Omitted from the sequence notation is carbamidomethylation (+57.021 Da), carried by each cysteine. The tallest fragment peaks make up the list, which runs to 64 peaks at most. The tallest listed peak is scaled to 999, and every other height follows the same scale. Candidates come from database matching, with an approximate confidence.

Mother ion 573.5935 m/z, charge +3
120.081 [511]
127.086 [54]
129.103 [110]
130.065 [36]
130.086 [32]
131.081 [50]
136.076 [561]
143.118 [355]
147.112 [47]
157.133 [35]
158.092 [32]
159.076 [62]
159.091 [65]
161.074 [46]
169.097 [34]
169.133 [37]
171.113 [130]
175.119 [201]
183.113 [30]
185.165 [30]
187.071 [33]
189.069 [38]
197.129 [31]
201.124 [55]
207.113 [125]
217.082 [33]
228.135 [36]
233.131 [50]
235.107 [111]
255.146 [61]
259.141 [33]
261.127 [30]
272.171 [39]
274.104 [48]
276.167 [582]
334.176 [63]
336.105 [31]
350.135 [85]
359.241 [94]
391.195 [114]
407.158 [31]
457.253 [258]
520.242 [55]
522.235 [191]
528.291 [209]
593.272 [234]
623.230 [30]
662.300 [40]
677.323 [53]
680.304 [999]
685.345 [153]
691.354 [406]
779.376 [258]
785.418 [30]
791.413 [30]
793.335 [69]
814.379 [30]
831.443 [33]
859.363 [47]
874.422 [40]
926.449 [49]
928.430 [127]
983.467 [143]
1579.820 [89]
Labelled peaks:
mz,ion
175.119,y1
276.167,y2
391.195,y3
522.235,y4
593.272,y5
680.304,y6
779.376,y7
926.449,y8
983.467,y9
171.113,b2
334.176,b3
520.242,b5
793.335,b8
158.092,y1-NH3
259.141,y2-NH3
662.300,y6-H2O
143.118,a2
131.081,internal SA-CO
159.076,internal SA
187.071,internal AD
207.113,internal YA-CO
217.082,internal SE
235.107,internal YA
274.104,internal ADS
350.135,internal YAD
120.081,immonium F
136.076,immonium Y
Leading candidate: AVYADSEGFVSAMDTR
Reliability: very high, 99%
Mods: none | Calculated mass: 1717.7618 Da | Precursor mass error: -1.8 ppm | Matched intensity: 67% | Backbone bonds with an ion: 12 of 15 | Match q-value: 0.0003 | Precursor neutral mass: 1717.759 Da

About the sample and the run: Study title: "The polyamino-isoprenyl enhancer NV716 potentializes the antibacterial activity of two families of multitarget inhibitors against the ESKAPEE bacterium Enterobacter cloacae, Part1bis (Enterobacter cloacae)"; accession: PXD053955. The sample under study is from Enterobacter cloacae. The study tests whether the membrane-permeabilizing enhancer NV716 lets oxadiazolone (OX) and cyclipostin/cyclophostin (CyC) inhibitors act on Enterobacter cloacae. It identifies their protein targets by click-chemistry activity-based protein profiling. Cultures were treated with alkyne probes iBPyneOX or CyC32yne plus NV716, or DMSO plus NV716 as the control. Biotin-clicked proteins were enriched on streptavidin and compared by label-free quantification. Recorded for this sample: strain: ATCC 23355; material: cell lysate; extract: streptavidin enrichment of click-labelled proteins. The proteins underwent trypsin digestion. The experiment used Q Exactive Plus as its mass spectrometer. Where isotope peaks gave a fragment's charge, it was converted to its singly charged m/z.